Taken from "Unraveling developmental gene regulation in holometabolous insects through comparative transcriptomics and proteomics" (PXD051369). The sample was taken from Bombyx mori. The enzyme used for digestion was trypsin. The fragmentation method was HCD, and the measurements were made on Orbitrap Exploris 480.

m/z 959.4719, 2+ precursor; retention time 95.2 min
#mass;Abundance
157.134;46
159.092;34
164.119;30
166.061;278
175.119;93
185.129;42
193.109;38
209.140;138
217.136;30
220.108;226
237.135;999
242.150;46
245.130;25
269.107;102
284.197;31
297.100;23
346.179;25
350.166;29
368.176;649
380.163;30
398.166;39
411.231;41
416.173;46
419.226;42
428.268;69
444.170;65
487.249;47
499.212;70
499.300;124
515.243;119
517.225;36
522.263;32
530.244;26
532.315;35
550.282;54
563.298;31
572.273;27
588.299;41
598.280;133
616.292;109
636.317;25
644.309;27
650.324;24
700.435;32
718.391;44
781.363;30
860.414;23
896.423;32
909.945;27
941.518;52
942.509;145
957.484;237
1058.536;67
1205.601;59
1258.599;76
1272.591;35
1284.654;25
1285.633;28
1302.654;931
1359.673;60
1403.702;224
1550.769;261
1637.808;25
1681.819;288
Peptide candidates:
* VHMFTPFTPTMEAPGVR, 0.99
Mass error: +0.8 ppm; Share of listed intensity explained: 72%; Cleavages seen: 10 of 16; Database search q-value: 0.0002; Species: Bombyx mori
Fragment matches: 175.119 y1 | 209.140 a2 | 217.136 int PF-CO | 237.135 b2 | 245.130 int PF | 269.107 int HM | 346.179 int FTP | 350.166 b3-H2O | 368.176 b3 | 380.163 int MFT | 416.173 int HMF | 487.249 a4 | 499.300 y5 | 515.243 b4 | 517.225 int HMFT | 588.299 a5 | 598.280 b5-H2O | 616.292 b5 | 860.414 b7 | 909.945 y16++ | 957.484 y9 | 1058.536 y10 | 1205.601 y11 | 1272.591 b11-H2O | 1284.654 y12-H2O | 1285.633 y12-NH3 | 1302.654 y12 | 1403.702 y13 | 1550.769 y14 | 1681.819 y15